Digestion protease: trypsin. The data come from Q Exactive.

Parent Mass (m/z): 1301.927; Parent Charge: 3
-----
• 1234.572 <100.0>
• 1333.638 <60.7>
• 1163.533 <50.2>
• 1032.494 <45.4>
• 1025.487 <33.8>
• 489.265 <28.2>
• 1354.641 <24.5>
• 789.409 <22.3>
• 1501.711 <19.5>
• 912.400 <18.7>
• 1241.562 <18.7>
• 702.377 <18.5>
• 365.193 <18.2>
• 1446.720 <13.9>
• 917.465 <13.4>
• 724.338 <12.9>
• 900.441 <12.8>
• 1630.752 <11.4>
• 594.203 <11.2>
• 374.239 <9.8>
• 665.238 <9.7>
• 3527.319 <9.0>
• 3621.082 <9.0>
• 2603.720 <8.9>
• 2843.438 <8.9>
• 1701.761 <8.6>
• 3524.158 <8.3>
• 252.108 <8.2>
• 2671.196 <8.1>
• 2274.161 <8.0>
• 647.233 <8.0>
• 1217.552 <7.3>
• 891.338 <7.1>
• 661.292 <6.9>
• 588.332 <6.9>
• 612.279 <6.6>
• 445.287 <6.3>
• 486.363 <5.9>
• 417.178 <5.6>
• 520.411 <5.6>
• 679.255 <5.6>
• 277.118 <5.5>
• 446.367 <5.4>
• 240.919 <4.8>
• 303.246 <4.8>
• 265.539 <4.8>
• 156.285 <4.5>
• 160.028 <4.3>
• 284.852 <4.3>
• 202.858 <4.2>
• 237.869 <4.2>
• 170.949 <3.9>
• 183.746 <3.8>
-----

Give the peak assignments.
y3 +NIK 374.239
y4 +D 489.265
y5 +V 588.332
y6 +N 702.377
y7 +S 789.409
y8 +Q 917.465
y9 +D 1032.494
y10 +M 1163.533
y11 +A 1234.572
y12 +V 1333.638
y13 +I 1446.720
b2 +HN 252.108
b3 +I 365.193
b6 +PFD 724.338
b8 +GM 912.400
b9 +I 1025.487
b11 +SE 1241.562
b12 +L 1354.641
b13 +F 1501.711
b14 +E 1630.752
y8-NH3 900.441
y11-NH3 1217.552
b11-H2O^2+ 612.279
int. FE 277.118
int. PFDG 417.178

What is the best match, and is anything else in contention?
HNIPFDGMISELFEATDDFDYIVAMDQSNVDNIK - 0.99

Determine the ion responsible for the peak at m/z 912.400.
The ion b8 accounts for m/z 912.400: the first 8 residues (HNIPFDGM), charge 1+.

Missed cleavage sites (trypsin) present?
Missed sites: 0.